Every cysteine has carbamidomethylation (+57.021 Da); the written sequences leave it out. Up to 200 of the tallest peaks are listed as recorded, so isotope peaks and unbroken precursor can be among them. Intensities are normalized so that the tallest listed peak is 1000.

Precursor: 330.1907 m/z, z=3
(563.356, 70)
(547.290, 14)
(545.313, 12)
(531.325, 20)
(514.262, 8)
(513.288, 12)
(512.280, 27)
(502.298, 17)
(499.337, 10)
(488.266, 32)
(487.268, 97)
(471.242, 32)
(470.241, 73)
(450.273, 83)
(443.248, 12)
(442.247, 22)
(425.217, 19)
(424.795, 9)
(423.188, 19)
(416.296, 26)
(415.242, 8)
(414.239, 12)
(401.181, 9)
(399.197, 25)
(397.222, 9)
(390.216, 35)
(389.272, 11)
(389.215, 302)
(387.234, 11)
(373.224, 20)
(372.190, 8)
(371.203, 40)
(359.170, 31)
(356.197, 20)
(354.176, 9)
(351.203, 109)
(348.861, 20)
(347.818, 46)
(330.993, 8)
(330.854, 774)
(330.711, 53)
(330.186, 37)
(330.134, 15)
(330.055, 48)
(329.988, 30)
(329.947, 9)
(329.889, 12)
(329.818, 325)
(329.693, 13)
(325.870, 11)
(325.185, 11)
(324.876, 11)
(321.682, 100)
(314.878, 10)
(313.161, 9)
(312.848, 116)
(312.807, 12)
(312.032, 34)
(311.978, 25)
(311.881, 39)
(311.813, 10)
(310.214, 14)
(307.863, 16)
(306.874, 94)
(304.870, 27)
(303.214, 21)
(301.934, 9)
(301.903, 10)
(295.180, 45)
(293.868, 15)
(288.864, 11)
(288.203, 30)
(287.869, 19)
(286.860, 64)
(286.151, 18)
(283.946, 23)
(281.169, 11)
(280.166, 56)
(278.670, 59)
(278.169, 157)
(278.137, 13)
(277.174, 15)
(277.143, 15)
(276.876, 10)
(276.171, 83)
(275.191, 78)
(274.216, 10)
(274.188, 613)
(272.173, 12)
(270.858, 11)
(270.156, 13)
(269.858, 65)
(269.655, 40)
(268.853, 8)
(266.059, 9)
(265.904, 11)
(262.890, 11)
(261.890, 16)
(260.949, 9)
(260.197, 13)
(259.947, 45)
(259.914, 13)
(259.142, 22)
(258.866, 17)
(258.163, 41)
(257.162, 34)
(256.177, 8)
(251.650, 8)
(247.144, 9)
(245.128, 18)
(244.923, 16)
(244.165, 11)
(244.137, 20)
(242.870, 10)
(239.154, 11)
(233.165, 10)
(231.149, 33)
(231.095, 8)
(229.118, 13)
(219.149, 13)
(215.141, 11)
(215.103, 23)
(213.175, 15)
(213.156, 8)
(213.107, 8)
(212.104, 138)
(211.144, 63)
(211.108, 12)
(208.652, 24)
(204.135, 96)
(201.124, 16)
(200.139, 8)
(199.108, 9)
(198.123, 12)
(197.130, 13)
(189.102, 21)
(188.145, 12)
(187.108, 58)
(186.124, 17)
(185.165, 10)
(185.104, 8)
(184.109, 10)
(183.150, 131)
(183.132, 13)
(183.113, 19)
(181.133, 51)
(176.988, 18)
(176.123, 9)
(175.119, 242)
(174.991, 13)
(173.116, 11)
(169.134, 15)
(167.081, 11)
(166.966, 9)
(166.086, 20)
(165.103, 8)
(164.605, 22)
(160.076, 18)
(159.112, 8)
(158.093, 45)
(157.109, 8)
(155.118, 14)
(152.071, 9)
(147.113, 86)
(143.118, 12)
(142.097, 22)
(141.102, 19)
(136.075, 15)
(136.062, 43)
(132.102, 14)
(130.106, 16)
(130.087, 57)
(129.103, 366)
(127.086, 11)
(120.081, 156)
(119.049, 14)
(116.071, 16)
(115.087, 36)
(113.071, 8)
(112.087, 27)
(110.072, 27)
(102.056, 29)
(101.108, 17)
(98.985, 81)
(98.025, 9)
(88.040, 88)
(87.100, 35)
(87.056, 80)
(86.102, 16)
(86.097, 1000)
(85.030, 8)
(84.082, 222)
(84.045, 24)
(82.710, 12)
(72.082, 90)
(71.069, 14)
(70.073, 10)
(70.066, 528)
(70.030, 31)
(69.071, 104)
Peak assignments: 175.119 (y1 +R) | 274.188 (y2 +V) | 389.215 (y3 +D) | 502.298 (y4 +I) | 251.650 (y4++) | 276.171 (b2 +KF) | 373.224 (b3 +P) | 487.268 (b4 +N) | 244.137 (b4++) | 157.109 (y1-H2O) | 158.093 (y1-NH3) | 256.177 (y2-H2O) | 257.162 (y2-NH3) | 371.203 (y3-H2O) | 372.190 (y3-NH3) | 258.163 (b2-H2O) | 259.142 (b2-NH3) | 356.197 (b3-NH3) | 470.241 (b4-NH3) | 101.108 (a1) | 184.109 (internal-PN-CO) | 187.108 (internal-DV-CO) | 201.124 (internal-ID-CO) | 212.104 (internal-PN) | 215.103 (internal-DV) | 229.118 (internal-ID) | 245.128 (internal-FP) | 325.185 (internal-PNI) | 359.170 (internal-FPN) | 70.066 (immonium P) | 72.082 (immonium V) | 84.082 (immonium K-NH3) | 86.097 (immonium L/I) | 87.056 (immonium N) | 88.040 (immonium D) | 112.087 (immonium R-NH3) | 120.081 (immonium F) | 71.069 (immonium P isotope) | 87.100 (immonium L/I isotope) | 176.123 (y1 isotope) | 213.107 (internal-PN isotope) | 275.191 (y2 isotope) | 277.174 (b2 isotope) | 390.216 (y3 isotope) | 471.242 (b4-NH3 isotope) | 488.266 (b4 isotope)
Plausible peptides:
- KFPNIDVR, 0.99
Bonds covered: 6 of 7 | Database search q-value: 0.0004 | Source protein: Nck-associated protein 1-like (NCKAP1L, P55160) | Taxon: Homo sapiens | Order not fixed by the main ion series: K1-F2

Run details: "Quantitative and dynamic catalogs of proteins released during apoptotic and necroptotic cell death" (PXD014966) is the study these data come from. Origin (species): Homo sapiens. Protein digestion was performed with trypsin. Fragmentation type: HCD.